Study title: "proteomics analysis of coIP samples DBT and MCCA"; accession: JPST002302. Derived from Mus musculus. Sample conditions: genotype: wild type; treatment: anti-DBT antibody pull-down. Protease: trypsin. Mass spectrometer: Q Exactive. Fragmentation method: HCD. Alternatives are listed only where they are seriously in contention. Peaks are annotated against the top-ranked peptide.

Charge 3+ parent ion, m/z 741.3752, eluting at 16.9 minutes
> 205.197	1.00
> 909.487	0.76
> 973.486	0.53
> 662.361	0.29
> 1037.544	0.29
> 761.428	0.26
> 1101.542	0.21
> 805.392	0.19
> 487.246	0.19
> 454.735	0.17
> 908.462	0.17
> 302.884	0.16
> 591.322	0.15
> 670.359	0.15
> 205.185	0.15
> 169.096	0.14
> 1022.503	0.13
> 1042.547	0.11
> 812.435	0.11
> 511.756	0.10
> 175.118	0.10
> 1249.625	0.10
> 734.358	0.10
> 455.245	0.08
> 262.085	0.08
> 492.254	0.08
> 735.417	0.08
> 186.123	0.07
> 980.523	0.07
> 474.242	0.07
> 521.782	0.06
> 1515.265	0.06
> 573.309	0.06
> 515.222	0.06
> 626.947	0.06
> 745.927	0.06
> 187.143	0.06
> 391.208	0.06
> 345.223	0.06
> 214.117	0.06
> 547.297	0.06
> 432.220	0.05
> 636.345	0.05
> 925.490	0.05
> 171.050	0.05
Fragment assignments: nothing assigned
What it could be: no reliable match
Observed mass: 2221.104 Da